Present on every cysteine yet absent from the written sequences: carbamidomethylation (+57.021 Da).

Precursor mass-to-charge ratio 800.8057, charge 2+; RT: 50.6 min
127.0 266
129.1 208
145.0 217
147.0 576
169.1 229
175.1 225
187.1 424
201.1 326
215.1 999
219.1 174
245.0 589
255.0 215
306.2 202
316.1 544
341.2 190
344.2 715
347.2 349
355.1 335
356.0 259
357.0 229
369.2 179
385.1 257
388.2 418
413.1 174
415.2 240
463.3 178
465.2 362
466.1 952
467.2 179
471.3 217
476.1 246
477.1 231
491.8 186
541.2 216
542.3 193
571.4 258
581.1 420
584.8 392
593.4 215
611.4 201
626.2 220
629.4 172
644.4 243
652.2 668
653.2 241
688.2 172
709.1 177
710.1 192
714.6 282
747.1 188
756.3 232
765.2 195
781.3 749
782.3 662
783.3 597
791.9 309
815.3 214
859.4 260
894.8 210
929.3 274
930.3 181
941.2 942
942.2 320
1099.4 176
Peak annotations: {"y1+": 175.1, "y2+": 306.2, "y3+": 466.1, "y4+": 581.1, "y5+": 652.2, "y6+": 781.3, "y7+": 941.2, "y7++": 471.3, "y9+": 1099.4, "y11++": 629.4, "b2+": 215.1, "b3+": 344.2, "b4+": 415.2, "a2+": 187.1, "a3+": 316.1, "b6-H2O+ or y9-H2O++": 541.2, "precursor-H2O++": 791.9, "y3+ M+1": 467.2, "y5+ M+1": 653.2, "y7+ M+1": 942.2}
Proposed peptides:
  VDEASGTCEADCMR (0.99)
Modified residues: only the fixed ones | Chemical formula: C59H97N19O27S3 | Monoisotopic mass: 1599.5963 Da | Mass error: +0.3 ppm | Matched intensity: 43% | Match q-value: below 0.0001 | Organism: Mus musculus | Observed mass: 1599.597 Da | Order not shown by the fragments: V1-D2, G6-T7

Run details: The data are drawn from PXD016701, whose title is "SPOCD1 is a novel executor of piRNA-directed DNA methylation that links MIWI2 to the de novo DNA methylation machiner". Sample source (organism): Mus musculus. Sample details: material: foetal testis; time: embryonic day 16.5; genotype: Spocd1 HA-tagged (Spocd1HA/+); treatment: benzonase; extract: anti-HA immunoprecipitation. Enzyme used for proteolysis: trypsin. The measurements used Orbitrap Fusion Lumos as the mass spectrometer and HCD for fragmentation. Low-resolution MS/MS; allow 0.5 m/z on fragment masses.